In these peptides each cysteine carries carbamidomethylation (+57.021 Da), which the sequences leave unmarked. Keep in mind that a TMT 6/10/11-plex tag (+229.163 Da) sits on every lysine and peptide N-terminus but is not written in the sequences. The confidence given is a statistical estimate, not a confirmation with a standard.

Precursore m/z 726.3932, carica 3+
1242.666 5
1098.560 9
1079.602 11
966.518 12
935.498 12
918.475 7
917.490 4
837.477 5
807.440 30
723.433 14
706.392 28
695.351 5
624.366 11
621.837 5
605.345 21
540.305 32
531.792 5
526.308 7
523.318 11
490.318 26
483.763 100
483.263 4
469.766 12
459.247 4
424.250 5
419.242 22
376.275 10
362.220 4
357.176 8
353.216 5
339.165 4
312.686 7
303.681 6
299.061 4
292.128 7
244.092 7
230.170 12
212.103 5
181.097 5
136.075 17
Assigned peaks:
  376.275 y1 +K
  490.318 y2 +N
  605.345 y3 +D
  706.392 y4 +T
  807.440 y5 +T
  935.498 y6 +Q
  1098.560 y7 +Y
  424.250 b2 +GH
  523.318 b3 +V
  624.366 b4 +T
  312.686 b4(2+)
  723.433 b5 +V
  362.220 b5(2+)
  837.477 b6 +N
  419.242 b6(2+)
  966.518 b7 +E
  483.763 b7(2+)
  1079.602 b8 +L
  540.305 b8(2+)
  1242.666 b9 +Y
  621.837 b9(2+)
  917.490 y6-H2O
  918.475 y6-NH3
  459.247 y6-H2O(2+)
  303.681 b4-H2O(2+)
  353.216 b5-H2O(2+)
  531.792 b8-NH3(2+)
  244.092 int(NE)
  292.128 int(YQ)
  339.165 int(NEL-H2O)
  357.176 int(NEL)
  136.075 imm(Y)
  230.170 tag ion
Sequence: GHVTVNELYQTTDNK (very strong, 99%)
Modified residues: only the fixed ones; Calculated mass: 2176.1530 Da; Error: +2.2 ppm; Matched intensity: 92%; Cleavages seen: 13 of 14; Precursor neutral mass: 2176.158 Da

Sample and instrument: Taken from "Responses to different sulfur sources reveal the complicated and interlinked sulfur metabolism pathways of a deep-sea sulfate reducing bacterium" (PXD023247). Sample organism: Oceanidesulfovibrio marinus. Sample conditions: run type: fraction series; strain: CS1; material: cells. The protease here was trypsin. Mass spectrometer Q Exactive Plus, fragmentation HCD.